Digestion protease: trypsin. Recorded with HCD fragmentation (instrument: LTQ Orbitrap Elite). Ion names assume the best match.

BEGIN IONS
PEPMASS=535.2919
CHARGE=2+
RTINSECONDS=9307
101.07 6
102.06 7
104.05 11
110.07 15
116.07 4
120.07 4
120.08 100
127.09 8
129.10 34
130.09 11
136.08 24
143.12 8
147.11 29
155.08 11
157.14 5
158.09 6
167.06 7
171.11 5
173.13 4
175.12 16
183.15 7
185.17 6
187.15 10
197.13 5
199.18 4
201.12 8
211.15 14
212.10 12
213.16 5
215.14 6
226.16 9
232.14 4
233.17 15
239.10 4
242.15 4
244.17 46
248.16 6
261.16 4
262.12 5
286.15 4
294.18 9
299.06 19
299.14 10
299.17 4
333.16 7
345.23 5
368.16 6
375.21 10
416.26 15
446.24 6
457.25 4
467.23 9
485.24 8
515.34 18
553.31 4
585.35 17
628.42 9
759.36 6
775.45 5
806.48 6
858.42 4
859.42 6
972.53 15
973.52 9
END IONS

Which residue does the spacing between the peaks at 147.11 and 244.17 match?
The residue mass of proline (P) is 97.05, which matches the gap of 97.06.

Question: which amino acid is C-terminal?
That is lysine (K).

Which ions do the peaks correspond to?
104.05: M immonium, 127.09: a2, 129.10: y1-18, 130.09: y1-17, 147.11: y1, 155.08: b2, 212.10: b3, 226.16: y2-18, 244.17: y2, 299.14: b4, 368.16: b5-18, 375.21: y3, 457.25: a6, 467.23: b6-18, 485.24: b6, 585.35: y5, 972.53: y10

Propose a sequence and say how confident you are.
PGGSSVPIMPK 99%

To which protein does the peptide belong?
NADH dehydrogenase [ubiquinone] flavoprotein 1, mitochondrial (NDH51, Q59TD5), residues 321 to 331.

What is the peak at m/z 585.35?
m/z 585.35 represents y5, namely the last 5 residues (PIMPK), charge 1+.